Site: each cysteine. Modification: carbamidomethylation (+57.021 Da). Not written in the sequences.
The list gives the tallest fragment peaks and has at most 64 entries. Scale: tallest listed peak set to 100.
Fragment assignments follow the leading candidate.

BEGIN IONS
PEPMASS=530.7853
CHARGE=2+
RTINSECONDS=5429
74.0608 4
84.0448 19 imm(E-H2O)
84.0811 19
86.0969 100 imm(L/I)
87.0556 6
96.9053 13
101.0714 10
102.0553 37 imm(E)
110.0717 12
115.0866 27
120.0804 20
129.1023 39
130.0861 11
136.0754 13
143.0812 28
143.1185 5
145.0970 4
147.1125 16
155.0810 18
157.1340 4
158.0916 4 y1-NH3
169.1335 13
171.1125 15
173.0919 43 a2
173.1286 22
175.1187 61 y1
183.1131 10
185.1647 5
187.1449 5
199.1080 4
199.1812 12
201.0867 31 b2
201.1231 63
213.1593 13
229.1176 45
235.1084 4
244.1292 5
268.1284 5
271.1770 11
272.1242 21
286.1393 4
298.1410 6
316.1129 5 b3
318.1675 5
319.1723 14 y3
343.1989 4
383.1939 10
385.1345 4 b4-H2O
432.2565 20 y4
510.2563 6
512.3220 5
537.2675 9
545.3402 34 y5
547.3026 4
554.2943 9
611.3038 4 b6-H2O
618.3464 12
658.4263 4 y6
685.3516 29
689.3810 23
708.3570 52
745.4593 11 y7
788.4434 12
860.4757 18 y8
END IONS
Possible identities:
  AEDSIIIGSR: 0.99
Modified residues: none; Bonds covered: 7 of 9; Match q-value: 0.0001; Precursor neutral mass: 1059.556 Da

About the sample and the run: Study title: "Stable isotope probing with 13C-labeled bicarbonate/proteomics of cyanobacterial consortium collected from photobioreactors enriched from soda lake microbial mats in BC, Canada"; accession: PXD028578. The sample: organism: cyanobacterial consortium (Candidatus Phormidium alkaliphilum with heterotrophic bacteria); material: cell pellet; treatment: 13C-bicarbonate (2% 13C); setting: stirred photobioreactor, 16:8 h light:dark. Proteolysis was carried out with trypsin. Precursors were fragmented using HCD; instrument: Q Exactive.